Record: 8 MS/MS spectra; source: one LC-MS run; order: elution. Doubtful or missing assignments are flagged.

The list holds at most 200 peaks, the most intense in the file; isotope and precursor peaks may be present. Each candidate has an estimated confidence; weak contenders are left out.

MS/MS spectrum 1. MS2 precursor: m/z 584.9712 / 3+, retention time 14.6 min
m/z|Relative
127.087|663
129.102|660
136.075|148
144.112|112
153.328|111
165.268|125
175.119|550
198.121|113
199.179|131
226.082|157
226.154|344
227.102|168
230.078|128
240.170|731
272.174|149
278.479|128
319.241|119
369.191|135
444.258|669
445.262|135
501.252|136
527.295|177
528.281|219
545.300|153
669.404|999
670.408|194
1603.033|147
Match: none found

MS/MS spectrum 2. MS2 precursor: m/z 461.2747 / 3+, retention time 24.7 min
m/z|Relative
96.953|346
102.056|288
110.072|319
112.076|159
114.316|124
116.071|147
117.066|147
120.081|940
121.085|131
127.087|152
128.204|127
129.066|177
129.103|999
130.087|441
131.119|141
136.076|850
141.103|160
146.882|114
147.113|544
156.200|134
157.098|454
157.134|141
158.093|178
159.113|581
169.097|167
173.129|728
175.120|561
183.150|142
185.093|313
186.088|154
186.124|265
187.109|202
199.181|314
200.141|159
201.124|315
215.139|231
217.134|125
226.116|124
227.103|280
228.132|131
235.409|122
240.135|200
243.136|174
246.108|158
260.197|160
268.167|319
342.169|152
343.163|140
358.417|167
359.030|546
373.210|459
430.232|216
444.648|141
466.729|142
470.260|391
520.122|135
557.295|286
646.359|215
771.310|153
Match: not identified

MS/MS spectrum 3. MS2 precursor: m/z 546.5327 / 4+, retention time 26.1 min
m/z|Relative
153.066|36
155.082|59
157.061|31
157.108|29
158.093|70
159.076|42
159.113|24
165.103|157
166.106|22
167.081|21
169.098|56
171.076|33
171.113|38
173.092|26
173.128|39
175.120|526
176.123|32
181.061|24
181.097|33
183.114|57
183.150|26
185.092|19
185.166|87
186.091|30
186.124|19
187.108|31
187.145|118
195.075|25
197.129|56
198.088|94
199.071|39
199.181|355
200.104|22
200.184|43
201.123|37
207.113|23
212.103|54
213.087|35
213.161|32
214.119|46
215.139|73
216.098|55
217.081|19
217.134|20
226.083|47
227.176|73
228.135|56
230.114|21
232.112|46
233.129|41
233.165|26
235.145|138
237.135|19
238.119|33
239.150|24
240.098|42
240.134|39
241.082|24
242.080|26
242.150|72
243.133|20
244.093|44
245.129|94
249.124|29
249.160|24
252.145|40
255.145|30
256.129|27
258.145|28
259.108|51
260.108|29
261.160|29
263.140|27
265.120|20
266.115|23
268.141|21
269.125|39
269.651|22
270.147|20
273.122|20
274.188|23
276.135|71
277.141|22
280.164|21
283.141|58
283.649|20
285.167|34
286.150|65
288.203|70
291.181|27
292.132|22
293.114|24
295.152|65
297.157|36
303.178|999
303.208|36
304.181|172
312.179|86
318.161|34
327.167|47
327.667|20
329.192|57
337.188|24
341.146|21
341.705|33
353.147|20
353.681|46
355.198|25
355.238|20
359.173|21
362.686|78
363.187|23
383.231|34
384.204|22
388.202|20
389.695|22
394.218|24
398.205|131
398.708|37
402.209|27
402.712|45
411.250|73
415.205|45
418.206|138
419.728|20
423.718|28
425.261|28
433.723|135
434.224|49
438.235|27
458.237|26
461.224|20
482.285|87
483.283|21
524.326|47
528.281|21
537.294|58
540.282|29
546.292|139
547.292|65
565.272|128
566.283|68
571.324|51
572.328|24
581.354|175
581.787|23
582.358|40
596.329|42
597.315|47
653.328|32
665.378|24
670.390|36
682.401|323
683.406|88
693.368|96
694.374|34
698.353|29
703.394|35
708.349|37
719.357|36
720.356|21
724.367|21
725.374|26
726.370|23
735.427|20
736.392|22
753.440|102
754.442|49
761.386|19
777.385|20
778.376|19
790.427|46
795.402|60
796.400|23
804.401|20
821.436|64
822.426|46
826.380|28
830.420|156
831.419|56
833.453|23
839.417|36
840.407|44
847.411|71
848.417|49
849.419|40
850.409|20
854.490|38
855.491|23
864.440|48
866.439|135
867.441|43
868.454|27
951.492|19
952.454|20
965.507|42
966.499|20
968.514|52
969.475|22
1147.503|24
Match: unassigned

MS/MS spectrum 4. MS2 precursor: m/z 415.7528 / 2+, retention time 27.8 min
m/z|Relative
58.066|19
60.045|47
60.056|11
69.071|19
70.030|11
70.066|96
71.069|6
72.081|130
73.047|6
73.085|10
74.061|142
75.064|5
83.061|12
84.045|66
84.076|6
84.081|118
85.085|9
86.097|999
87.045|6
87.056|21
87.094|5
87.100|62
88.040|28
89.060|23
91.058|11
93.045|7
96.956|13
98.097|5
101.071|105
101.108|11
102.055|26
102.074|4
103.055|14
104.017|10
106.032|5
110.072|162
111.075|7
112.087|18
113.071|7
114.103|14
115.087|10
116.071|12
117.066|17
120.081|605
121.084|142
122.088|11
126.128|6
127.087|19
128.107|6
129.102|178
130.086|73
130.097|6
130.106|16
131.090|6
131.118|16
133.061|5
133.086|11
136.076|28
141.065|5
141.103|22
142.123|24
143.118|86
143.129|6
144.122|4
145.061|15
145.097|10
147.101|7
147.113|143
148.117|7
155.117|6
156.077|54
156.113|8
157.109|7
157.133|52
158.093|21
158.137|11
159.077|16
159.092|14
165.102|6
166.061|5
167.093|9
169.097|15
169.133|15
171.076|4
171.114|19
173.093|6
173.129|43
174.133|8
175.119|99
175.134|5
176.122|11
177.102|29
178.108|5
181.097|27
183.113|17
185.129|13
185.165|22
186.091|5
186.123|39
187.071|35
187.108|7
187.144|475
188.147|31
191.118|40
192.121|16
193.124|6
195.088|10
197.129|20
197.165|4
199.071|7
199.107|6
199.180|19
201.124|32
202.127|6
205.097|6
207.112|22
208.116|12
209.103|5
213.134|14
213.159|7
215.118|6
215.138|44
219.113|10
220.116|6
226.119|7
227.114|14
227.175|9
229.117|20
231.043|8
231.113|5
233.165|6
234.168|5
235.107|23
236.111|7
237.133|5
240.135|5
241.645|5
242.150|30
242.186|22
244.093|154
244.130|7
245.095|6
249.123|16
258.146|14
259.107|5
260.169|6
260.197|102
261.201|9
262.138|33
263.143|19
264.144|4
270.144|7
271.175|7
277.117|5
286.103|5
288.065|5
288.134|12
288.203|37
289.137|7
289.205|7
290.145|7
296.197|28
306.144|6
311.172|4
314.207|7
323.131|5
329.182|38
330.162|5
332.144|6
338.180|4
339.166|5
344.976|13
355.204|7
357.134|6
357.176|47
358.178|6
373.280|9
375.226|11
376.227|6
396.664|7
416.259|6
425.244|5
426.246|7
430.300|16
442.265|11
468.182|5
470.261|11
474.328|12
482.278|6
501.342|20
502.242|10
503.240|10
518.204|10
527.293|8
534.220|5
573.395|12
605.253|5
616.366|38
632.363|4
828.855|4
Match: TLDAGLLK (confidence 0.70)
Labelled peaks:
| m/z | ion |
|---|---|
| 147.113 | y1 |
| 260.197 | y2 |
| 373.280 | y3 |
| 430.300 | y4 |
| 501.342 | y5 |
| 616.366 | y6 |
| 215.138 | b2 |
| 330.162 | b3 |
| 129.102 | y1-H2O |
| 130.086 | y1-NH3 |
| 242.186 | y2-H2O |
| 197.129 | b2-H2O |
| 74.061 | a1 |
| 187.144 | a2 |
| 242.150 | int(AGL) |
| 244.093 | int(DAG) |
| 357.176 | int(LDAG) |
| 84.081 | imm K-NH3 |
| 86.097 | imm L/I |
| 88.040 | imm D |
| 101.108 | imm K |
| 75.064 | a1 13C |
| 85.085 | imm K-NH3 13C |
| 130.106 | y1-H2O 13C |
| 131.090 | y1-NH3 13C |
| 148.117 | y1 13C |
| 188.147 | a2 13C |
| 245.095 | int(DAG) 13C |
| 261.201 | y2 13C |
| 358.178 | int(LDAG) 13C |

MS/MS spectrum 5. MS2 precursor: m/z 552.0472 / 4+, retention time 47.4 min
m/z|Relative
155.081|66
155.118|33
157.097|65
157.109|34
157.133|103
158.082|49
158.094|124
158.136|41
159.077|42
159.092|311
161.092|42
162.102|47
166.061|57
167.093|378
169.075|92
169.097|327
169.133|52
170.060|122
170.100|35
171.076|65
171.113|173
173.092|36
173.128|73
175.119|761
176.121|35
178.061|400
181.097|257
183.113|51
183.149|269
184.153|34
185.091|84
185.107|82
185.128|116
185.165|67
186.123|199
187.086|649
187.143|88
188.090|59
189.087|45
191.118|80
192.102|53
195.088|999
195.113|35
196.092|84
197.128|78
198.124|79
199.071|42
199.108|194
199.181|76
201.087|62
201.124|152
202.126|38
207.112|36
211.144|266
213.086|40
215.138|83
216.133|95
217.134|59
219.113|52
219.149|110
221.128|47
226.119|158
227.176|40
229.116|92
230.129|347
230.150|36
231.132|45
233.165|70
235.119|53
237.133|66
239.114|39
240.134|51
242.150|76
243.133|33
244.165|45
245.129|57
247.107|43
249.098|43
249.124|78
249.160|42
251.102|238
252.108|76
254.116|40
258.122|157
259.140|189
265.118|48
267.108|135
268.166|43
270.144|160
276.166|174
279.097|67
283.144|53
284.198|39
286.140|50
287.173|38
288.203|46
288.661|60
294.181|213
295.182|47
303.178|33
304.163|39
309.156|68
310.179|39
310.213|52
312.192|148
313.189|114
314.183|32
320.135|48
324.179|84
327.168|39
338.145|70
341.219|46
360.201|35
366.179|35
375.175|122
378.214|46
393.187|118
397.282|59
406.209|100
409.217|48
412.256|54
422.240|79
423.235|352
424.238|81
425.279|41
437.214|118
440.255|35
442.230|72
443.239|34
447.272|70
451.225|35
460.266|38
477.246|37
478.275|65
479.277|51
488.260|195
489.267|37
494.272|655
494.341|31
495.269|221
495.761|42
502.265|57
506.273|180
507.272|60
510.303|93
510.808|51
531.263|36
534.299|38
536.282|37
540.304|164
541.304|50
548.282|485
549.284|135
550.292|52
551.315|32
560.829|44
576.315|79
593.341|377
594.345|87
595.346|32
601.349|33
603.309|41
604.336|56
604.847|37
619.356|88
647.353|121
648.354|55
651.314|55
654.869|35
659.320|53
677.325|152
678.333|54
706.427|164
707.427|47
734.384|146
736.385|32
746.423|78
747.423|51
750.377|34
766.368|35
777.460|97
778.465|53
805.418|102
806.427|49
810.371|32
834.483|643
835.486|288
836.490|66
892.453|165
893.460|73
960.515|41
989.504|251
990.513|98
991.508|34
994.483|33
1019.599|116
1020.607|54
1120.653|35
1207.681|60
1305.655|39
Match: unassigned

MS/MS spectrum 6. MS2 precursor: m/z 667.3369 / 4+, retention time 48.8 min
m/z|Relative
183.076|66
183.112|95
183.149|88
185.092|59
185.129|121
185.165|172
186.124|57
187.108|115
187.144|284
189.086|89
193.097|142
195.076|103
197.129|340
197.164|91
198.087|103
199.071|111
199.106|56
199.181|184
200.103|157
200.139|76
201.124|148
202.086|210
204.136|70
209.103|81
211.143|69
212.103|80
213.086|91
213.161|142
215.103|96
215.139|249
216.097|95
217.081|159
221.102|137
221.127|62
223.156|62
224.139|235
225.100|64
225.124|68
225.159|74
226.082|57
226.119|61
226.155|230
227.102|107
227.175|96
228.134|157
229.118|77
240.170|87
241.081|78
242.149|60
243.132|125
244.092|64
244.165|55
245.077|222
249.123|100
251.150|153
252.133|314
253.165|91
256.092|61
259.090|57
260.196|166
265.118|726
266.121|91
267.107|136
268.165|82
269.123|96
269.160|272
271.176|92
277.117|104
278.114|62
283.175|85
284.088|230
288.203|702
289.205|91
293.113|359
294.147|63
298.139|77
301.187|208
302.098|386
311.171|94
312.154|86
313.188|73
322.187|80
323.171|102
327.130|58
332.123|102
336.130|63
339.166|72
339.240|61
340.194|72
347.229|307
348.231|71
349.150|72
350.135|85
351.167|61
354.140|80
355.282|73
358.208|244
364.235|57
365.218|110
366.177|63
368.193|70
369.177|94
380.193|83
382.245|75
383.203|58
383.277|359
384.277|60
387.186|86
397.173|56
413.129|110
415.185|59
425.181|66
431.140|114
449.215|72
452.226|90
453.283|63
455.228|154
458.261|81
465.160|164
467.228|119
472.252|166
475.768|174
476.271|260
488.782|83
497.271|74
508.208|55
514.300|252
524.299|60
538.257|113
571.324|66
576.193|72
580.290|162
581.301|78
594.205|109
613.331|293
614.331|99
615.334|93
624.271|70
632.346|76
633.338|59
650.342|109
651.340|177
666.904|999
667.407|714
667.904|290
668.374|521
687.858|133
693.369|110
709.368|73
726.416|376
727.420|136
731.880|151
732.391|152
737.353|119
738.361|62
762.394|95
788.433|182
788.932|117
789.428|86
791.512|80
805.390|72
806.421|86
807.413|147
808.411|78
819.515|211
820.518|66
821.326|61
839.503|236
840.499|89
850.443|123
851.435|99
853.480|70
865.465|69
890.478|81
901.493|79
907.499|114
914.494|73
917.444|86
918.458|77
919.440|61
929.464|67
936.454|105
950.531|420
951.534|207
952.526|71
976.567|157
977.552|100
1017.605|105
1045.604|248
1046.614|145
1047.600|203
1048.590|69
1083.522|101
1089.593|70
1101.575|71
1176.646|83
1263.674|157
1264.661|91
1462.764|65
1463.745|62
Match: no peptide assigned

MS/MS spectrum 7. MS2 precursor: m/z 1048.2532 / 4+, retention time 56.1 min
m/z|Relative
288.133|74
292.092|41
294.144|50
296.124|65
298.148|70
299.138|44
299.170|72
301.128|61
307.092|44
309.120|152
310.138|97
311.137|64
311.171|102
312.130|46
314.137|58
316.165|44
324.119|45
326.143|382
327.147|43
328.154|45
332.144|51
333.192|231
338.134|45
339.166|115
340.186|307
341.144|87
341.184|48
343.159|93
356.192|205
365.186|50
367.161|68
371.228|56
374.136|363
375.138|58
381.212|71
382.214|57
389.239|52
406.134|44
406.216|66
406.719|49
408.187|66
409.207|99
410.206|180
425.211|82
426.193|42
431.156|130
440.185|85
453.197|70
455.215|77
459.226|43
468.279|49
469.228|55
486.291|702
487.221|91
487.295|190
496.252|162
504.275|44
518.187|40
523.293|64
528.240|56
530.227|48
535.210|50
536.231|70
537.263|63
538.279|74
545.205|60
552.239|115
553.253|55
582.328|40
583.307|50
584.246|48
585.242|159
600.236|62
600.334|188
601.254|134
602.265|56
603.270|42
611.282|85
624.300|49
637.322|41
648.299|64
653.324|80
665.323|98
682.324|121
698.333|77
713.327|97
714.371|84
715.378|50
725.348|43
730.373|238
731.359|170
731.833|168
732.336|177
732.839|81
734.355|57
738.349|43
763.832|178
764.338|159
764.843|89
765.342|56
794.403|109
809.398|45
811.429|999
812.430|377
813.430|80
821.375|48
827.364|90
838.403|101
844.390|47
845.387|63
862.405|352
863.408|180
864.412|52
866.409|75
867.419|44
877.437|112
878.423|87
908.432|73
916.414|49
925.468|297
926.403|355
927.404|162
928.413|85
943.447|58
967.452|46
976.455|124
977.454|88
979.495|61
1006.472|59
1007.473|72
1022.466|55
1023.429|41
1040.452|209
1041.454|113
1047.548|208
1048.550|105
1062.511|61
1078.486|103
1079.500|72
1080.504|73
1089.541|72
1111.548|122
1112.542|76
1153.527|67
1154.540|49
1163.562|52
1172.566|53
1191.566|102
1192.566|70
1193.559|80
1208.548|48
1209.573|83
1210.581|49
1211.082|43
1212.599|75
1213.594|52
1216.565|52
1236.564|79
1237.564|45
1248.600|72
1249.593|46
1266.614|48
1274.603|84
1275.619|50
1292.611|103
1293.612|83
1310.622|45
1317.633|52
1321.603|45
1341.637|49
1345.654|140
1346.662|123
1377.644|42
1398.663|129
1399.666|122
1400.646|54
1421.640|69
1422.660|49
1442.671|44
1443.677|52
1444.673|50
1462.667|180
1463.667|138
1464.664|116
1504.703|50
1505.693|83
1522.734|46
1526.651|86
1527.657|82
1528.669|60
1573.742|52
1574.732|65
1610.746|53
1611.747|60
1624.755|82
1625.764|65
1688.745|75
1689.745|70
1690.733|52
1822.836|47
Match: no reliable match

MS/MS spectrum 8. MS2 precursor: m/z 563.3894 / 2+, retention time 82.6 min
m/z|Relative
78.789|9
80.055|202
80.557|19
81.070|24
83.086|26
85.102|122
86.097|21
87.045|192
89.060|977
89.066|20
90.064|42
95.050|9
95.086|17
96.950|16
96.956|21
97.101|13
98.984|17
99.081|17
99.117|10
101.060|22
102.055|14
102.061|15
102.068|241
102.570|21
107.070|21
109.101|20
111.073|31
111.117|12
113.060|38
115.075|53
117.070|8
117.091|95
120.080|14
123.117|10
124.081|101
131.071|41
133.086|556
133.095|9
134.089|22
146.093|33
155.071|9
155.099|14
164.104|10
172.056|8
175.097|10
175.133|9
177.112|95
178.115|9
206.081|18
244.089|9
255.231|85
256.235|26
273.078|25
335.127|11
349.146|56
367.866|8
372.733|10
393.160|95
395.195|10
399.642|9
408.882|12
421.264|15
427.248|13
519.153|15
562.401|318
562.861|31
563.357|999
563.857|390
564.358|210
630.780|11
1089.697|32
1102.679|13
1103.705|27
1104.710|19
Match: unknown

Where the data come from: enzyme=trypsin. Fragmented by HCD.